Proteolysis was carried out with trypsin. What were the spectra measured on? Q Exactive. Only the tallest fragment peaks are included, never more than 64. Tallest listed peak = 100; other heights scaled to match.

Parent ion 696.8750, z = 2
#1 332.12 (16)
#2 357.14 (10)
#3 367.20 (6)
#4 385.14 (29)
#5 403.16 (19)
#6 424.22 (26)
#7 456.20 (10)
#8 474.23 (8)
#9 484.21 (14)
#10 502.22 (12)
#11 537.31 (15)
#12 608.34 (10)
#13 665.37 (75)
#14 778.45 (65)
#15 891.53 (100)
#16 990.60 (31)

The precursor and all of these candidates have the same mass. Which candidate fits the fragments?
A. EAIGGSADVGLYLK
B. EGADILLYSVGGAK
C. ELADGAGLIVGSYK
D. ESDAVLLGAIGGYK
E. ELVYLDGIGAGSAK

(D)

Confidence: high
Peak identities: 367.20 is y3, 424.22 is y4, 537.31 is y5, 608.34 is y6, 665.37 is y7, 778.45 is y8, 891.53 is y9, 990.60 is y10, 502.22 is b5, 385.14 is b4-18, 474.23 is a5